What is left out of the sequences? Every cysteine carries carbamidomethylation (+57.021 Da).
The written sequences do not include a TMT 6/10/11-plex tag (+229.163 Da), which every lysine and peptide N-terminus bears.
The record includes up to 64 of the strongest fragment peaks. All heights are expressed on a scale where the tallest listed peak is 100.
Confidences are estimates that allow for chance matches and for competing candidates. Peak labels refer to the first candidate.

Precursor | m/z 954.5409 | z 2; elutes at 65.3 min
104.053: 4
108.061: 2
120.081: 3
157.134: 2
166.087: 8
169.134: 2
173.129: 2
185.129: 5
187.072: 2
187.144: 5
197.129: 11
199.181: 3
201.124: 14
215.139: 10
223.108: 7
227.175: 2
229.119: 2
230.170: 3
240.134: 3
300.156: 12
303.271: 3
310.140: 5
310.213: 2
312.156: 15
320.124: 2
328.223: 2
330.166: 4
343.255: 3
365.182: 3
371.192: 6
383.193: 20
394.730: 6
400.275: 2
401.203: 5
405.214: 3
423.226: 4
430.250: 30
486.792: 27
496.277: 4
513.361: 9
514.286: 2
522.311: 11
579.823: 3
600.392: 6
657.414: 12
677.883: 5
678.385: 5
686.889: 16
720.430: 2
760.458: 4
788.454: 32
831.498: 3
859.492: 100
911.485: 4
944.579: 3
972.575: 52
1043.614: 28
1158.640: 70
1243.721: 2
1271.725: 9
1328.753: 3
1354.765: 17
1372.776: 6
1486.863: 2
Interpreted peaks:
- 166.087: y1
- 223.108: y2
- 310.140: y3
- 423.226: y4
- 343.255: b1
- 400.275: b2
- 513.361: b3
- 600.392: b4
- 657.414: b5
- 788.454: b6
- 859.492: b7
- 972.575: b8
- 1043.614: b9
- 1158.640: b10
- 1271.725: b11
- 1372.776: b12
- 405.214: y4-H2O
- 1354.765: b12-H2O
- 760.458: a6
- 831.498: a7
- 944.579: a8
- 157.134: internal AI-CO
- 173.129: internal LS-CO
- 185.129: internal AI
- 187.072: internal AD
- 187.144: internal IT-CO
- 197.129: internal IT-H2O
- 199.181: internal LL-CO
- 201.124: internal LS
- 215.139: internal IT
- 227.175: internal LL
- 229.119: internal DI
- 300.156: internal IAD
- 310.213: internal ITL-H2O
- 312.156: internal DIT-H2O
- 328.223: internal ITL
- 330.166: internal DIT
- 371.192: internal AIAD
- 401.203: internal ADIT
- 104.053: M immonium
- 120.081: F immonium
- 230.170: tag ion
ID: LGLSGMAIADITLLSGF [very strong, 99%]
Chemical formula: C84[13C]4H147N18[15N]O25S; Cleavages seen: 16 of 16; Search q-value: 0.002; Precursor neutral mass: 1907.067 Da; Cleavage: one end was not made by the enzyme

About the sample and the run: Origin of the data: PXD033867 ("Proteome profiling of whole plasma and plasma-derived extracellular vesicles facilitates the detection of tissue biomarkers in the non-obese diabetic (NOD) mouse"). Sample source (organism): Mus musculus. Sample details: strain: NOD; fraction: HiRIEF fraction 02. Proteolysis was carried out with trypsin. The mass spectrometer used was Q Exactive HF, with HCD as the fragmentation method.